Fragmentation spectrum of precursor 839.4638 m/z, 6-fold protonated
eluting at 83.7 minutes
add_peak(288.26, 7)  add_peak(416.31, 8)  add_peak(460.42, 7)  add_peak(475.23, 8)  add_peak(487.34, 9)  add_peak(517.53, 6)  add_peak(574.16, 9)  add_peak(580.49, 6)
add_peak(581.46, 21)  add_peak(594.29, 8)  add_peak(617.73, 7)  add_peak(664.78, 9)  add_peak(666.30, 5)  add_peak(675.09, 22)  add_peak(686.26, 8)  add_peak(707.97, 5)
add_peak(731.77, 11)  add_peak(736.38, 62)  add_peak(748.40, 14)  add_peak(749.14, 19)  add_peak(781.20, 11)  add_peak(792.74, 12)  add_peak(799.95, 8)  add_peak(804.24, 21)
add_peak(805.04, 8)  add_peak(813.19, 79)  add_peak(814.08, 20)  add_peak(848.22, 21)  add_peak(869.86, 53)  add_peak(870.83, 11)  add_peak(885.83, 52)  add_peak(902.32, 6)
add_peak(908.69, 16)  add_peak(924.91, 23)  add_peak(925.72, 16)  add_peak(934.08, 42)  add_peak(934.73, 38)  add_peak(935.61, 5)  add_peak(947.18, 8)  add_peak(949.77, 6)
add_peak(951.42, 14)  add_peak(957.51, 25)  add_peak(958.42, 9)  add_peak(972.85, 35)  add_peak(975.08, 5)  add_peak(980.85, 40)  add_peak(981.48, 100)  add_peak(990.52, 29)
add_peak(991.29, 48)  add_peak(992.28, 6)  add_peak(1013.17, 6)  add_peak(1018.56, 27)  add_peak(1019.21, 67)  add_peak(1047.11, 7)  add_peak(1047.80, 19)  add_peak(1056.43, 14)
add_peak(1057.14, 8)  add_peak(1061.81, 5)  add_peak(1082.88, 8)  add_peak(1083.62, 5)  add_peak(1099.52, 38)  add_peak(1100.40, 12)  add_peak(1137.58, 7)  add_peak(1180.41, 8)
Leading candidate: [+304.2054]-IVK[+304.2054]PNGEK[+304.2054]PDEFESGISQALLELEM[+15.9949]NSDLK[+304.2054]AQLR (confidence 0.99)
Modifications: an iTRAQ 8-plex tag on the N-terminus, an iTRAQ 8-plex tag on K3, an iTRAQ 8-plex tag on K8, oxidation on M25 and an iTRAQ 8-plex tag on K30; Cleavages seen: 13 of 33; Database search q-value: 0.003; From protein: Small ribosomal subunit protein eS7 (Rps7, P62083); Protein positions: 8-41; Order not shown by the fragments: I1-K3, P4-Q18, N26-L29, L33-R34
Fragment annotation: 813.19 is y11 2+ | 869.86 is y12 2+ | 934.08 is y13 2+ | 980.85 is b19 3+ | 990.52 is y14 2+ | 675.09 is y9 2+ | 748.40 is y10 2+ | 487.34 is y4 | 1082.88 is y16 2+ | 416.31 is y3 | 1137.58 is y17-H2O 2+ | 460.42 is y5 2+ | 288.26 is y2 | 949.77 is b3

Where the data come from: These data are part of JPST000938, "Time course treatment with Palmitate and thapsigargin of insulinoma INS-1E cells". The sample was sourced from Rattus rattus. Conditions of this sample: material: INS-1E insulinoma cells; strain: INS-1E. The digest was prepared with trypsin. The measurements used LTQ Orbitrap Velos as the mass spectrometer and CID for fragmentation. Fragment m/z values are accurate only to about 0.5.